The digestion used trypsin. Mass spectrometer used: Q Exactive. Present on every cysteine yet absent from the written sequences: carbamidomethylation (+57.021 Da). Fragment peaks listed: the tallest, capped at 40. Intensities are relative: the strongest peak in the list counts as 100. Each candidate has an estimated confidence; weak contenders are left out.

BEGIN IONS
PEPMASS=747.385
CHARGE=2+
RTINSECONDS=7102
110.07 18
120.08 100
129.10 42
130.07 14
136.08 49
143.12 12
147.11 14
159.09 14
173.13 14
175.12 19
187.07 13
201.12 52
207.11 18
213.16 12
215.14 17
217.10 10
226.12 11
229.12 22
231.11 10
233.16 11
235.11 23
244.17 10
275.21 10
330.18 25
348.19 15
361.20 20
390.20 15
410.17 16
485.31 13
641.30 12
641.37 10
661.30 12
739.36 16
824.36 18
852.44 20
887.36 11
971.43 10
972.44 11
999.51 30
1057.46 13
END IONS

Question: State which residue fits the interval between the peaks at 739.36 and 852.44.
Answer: With a residue mass of 113.08, leucine or isoleucine (L/I) matches the gap of 113.08.

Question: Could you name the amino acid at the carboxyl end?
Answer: K = lysine.

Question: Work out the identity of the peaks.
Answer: {"y1 +K": 147.11, "y2 +K": 275.21, "y6": 739.36, "y7 +L": 852.44, "y8 +F": 999.51, "b2 +FS": 235.11, "b3 +L": 348.19, "y1-H2O": 129.10, "b2-H2O": 217.10, "b3-H2O": 330.18, "a2": 207.11, "internal SL-CO": 173.13, "internal SL": 201.12, "Imm-F": 120.08, "Imm-Y": 136.08}

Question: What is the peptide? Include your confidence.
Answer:
#1 FSLFFLGYEDKK 0.99

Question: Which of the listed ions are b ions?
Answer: b2 and b3.